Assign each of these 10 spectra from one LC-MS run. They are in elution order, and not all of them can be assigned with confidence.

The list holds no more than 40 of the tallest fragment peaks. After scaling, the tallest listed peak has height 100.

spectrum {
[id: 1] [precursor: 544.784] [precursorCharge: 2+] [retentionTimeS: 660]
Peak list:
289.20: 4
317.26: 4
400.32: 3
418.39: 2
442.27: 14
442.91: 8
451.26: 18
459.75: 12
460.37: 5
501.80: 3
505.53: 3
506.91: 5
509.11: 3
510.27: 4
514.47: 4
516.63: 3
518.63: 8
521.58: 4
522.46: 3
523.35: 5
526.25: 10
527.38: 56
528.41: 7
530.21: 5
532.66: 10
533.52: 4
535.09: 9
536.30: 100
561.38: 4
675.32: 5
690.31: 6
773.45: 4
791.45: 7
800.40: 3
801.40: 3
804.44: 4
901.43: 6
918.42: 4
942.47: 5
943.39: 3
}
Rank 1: GLNEEKEAAK (95%)
Intensity explained: 16% | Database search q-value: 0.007 | Order not fixed by the main ion series: G1-L2, E5-K6
Interpreted peaks:
y3 +AAK: 289.20
y4 +E: 418.39
y6 +EK: 675.32
y7 +E: 804.44
y8 +N: 918.42
y8++: 459.75
b7: 800.40
b9 +AA: 942.47
y4-H2O: 400.32
y8-NH3: 901.43
b5-NH3: 526.25
b9 13C: 943.39

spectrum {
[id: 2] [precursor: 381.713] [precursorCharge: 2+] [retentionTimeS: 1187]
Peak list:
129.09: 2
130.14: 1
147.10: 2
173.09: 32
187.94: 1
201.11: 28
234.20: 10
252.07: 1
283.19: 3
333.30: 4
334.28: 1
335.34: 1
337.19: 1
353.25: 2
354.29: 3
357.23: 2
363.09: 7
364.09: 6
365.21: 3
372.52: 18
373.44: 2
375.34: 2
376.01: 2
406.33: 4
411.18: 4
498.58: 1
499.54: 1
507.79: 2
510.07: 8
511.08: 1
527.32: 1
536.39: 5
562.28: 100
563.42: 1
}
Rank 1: TVGVGMAK (35%)
Interpreted peaks:
y1 +K: 147.10
y4 +GMA: 406.33
y6 +GV: 562.28
b2 +TV: 201.11
a2: 173.09
precursor-H2O++: 372.52
y6 13C: 563.42

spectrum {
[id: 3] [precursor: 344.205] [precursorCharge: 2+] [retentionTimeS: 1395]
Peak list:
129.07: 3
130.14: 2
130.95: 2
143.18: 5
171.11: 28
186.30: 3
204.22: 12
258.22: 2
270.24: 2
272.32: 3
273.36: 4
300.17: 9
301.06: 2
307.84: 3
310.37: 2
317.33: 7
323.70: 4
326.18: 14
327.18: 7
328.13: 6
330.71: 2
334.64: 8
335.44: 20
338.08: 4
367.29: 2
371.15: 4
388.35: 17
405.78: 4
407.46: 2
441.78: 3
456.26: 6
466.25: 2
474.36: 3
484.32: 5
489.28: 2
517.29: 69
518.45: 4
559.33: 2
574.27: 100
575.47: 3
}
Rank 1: LGEALGK (90%)
Intensity explained: 75% | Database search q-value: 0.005 | Order not fixed by the main ion series: G6-K7
Interpreted peaks:
y2 +GK: 204.22
y3 +L: 317.33
y4 +A: 388.35
y5 +E: 517.29
y6 +G: 574.27
b2 +LG: 171.11
b3 +E: 300.17
b5 +AL: 484.32
y1-H2O: 129.07
b5-H2O: 466.25
a2: 143.18
a3: 272.32
precursor-H2O++: 335.44
y5 13C: 518.45
y6 13C: 575.47

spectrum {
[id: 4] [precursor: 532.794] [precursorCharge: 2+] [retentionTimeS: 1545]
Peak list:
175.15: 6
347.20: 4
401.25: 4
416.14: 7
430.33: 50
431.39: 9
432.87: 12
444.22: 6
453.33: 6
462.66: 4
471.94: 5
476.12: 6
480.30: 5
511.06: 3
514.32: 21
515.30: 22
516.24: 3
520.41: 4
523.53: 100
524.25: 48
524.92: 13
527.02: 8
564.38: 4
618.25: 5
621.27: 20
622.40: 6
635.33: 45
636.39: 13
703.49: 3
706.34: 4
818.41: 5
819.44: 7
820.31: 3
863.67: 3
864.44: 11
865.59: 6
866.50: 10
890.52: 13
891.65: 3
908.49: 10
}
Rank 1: RIYSDALAR (95%)
Intensity explained: 54% | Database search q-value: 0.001 | Order not fixed by the main ion series: I2-S4
Interpreted peaks:
y1 +R: 175.15
y4 +ALA: 430.33
y8: 908.49
b4: 520.41
b5 +D: 635.33
b6 +A: 706.34
b7 +L: 819.44
b8 +A: 890.52
b3-NH3: 416.14
b5-NH3: 618.25
precursor-H2O++: 523.53
y4 13C: 431.39
b5 13C: 636.39
b7 13C: 820.31
b8 13C: 891.65

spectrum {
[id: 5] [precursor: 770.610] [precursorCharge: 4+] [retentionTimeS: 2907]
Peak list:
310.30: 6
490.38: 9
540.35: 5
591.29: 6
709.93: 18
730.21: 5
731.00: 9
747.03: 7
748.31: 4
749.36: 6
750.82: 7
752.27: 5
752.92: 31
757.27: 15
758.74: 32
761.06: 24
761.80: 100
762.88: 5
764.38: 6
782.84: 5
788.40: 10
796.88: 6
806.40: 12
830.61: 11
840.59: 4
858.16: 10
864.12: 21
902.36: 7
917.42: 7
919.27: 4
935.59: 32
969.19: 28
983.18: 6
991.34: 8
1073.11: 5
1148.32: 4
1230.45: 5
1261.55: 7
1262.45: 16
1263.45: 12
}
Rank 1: EDHAEVKPEGM(ox)LLVDSGGTYEGGTTDVTR (90%)
Intensity explained: 43% | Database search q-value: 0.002 | Order not fixed by the main ion series: E1-V14, S16-T19, G22-T24, D26-T28
Interpreted peaks:
y4: 490.38
y5 +T: 591.29
y8 +GGT: 806.40
y9 +E: 935.59
y15++: 758.74
b14++: 782.84
b15++ +D: 840.59
b19++: 991.34
b20++ +Y: 1073.11
b24+++: 830.61
b28+++: 969.19
y8-H2O: 788.40
y9-H2O: 917.42
b21-H2O+++: 752.92
b25+++ or y17++: 864.12

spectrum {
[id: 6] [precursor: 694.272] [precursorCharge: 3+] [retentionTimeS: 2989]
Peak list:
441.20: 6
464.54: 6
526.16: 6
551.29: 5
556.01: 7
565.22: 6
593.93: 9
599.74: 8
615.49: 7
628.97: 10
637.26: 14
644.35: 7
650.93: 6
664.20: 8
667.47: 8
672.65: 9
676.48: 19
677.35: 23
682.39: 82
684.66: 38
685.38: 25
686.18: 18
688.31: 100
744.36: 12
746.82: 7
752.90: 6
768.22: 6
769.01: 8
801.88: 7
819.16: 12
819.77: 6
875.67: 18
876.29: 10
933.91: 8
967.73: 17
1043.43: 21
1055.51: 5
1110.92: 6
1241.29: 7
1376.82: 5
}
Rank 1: unidentified

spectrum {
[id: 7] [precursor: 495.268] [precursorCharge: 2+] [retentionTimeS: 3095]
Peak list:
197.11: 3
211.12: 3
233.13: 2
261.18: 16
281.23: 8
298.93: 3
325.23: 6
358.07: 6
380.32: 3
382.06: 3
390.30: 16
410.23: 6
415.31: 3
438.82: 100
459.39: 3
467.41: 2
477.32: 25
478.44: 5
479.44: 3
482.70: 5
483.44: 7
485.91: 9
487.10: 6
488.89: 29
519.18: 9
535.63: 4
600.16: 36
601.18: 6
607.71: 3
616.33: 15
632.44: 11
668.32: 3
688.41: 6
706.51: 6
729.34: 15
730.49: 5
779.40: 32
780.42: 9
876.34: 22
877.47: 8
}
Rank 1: IPFLEENK (95%)
Intensity explained: 64% | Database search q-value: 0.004 | Order not fixed by the main ion series: N7-K8
Interpreted peaks:
y2 +NK: 261.18
y4 +EE: 519.18
y5 +L: 632.44
y6 +F: 779.40
y7 +P: 876.34
y7++: 438.82
b2 +IP: 211.12
b3 +F: 358.07
b5 +LE: 600.16
b6 +E: 729.34
y3 or y6++: 390.30
b5 13C: 601.18
b6 13C: 730.49
y6 13C: 780.42
y7 13C: 877.47

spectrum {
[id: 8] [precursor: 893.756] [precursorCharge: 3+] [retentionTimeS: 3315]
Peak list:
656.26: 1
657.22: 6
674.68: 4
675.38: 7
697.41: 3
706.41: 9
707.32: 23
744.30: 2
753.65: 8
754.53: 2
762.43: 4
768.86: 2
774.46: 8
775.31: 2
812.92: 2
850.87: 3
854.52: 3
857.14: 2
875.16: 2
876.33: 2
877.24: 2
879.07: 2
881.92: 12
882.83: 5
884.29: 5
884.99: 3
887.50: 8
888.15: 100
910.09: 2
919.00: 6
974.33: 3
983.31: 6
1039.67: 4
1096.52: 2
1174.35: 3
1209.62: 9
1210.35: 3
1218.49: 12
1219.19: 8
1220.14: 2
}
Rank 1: ENDENLKESDTWFSIRPSGTEPK (90%)
Intensity explained: 47% | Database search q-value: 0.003 | Order not fixed by the main ion series: E1-D3, E4-N5, L6-K7, E8-D10, T11-K23
Interpreted peaks:
y13++: 753.65
y16++ +ESD: 919.00
y18++ +LK: 1039.67
y20+++ +EN: 774.46
b10: 1174.35
b21-H2O++ or y21-H2O++: 1209.62
precursor-H2O+++: 888.15

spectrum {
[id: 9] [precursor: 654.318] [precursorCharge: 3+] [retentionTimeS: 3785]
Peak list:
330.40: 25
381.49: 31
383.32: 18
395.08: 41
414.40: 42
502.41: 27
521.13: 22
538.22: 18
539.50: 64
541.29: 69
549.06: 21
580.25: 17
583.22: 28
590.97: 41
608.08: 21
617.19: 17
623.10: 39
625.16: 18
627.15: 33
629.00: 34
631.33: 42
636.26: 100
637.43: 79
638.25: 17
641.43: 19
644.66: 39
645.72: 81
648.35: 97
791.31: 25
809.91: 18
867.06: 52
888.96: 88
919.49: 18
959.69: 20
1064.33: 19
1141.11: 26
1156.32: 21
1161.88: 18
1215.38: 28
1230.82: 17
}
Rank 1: unknown

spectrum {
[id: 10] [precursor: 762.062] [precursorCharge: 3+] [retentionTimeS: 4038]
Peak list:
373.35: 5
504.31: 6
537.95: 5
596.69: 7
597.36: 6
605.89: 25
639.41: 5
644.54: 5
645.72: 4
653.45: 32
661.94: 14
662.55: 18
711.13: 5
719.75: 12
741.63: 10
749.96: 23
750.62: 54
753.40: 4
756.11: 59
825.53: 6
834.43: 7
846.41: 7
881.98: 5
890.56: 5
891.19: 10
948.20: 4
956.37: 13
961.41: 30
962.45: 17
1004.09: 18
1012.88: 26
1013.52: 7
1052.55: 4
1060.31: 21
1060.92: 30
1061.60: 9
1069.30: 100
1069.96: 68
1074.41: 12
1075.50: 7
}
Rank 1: no confident match

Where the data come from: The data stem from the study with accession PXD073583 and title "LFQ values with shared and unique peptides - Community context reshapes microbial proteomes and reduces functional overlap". Synthetic consortia of gut-derived bacteria were grown as single cultures, pairwise cultures and four-member communities in YCFA medium with wheat straw fiber or fructose as the carbon source. Proteomes of cell pellets and supernatants were profiled to test how community partners, versus carbon source, shape each species' protein abundance and functional overlap. Cell pellets sonicated, proteins separated by SDS-PAGE with in-gel digestion, or S-Trap plus basic pH reversed-phase fractionation for pairwise pellets; supernatants enriched with StrataClean beads then gel. C18 nanoLC, CID data-dependent MS/MS on LTQ Orbitrap, Velos Pro or Elite. The sample: medium: YCFA medium. For digestion, trypsin was used. Peptides were fragmented with CID. Fragment m/z values are accurate only to about 0.5.